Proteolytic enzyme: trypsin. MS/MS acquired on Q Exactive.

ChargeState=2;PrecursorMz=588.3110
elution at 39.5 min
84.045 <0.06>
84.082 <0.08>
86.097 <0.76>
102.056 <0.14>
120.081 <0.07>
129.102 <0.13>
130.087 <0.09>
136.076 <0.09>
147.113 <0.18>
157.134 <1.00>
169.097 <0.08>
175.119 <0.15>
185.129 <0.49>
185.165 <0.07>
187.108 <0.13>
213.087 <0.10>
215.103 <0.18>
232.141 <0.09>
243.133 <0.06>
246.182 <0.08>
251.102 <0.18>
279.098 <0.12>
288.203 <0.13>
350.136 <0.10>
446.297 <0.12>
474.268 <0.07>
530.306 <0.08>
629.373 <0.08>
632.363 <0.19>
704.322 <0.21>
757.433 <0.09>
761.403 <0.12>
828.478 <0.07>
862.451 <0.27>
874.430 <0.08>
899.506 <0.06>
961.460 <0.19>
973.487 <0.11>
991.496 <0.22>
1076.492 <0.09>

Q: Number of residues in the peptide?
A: Peptide length = 11 residues.

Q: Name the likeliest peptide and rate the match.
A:
#1 ALETEGESLVK (prob. 99%)

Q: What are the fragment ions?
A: 84.045 imm(E-H2O); 84.082 imm(K-NH3); 86.097 imm(L/I); 102.056 imm(E); 129.102 y1-H2O; 130.087 y1-NH3; 147.113 y1; 157.134 a2; 185.129 b2; 243.133 int LE; 246.182 y2; 446.297 y4; 632.363 y6; 761.403 y7; 862.451 y8; 973.487 y9-H2O; 991.496 y9
Further peaks fit a co-eluting peptide: VDSGLDDLEGR (2+), giving 175.119 y1; 215.103 b2; 232.141 y2; 474.268 y4; 704.322 y6; 874.430 y8; 961.460 y9; 1076.492 y10